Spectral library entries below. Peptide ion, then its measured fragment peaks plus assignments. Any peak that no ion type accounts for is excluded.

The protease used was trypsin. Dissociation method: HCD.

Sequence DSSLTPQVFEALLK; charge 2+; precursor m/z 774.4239
<peaks>
[120.081,31] (Imm-F)
[129.102,9] (y1-H2O)
[130.087,6] (y1-NH3)
[147.113,11] (y1)
[171.113,5] (internal-TP-CO)
[173.129,12] (internal-SL-CO)
[175.072,7] (a2)
[185.056,12] (b2-H2O)
[187.144,6] (internal-LT-CO)
[198.124,4] (internal-PQ-CO)
[199.108,5] (internal-TP)
[201.124,15] (internal-SL)
[203.067,7] (b2)
[215.139,15] (internal-LT)
[226.119,28] (internal-PQ)
[228.134,9] (internal-QV)
[260.197,9] (y2)
[272.088,58] (b3-H2O)
[284.161,9] (internal-SLT-H2O)
[290.099,21] (b3)
[302.173,9] (internal-SLT)
[325.188,26] (internal-PQV)
[348.156,7] (internal-FEA)
[373.280,4] (y3)
[375.189,5] (a4)
[385.172,17] (b4-H2O)
[403.185,8] (b4)
[444.318,11] (y4)
[447.224,5] (internal-VFEA)
[472.257,8] (internal-PQVF)
[486.219,12] (b5-H2O)
[504.229,16] (b5)
[522.809,27] (y9++)
[601.299,7] (internal-PQVFE)
[672.335,22] (internal-PQVFEA)
[720.432,17] (y6)
[819.500,15] (y7)
[947.556,10] (y8)
[1044.610,100] (y9)
[1145.654,22] (y10)
[1258.735,5] (y11)
</peaks>
P(correct): 0.99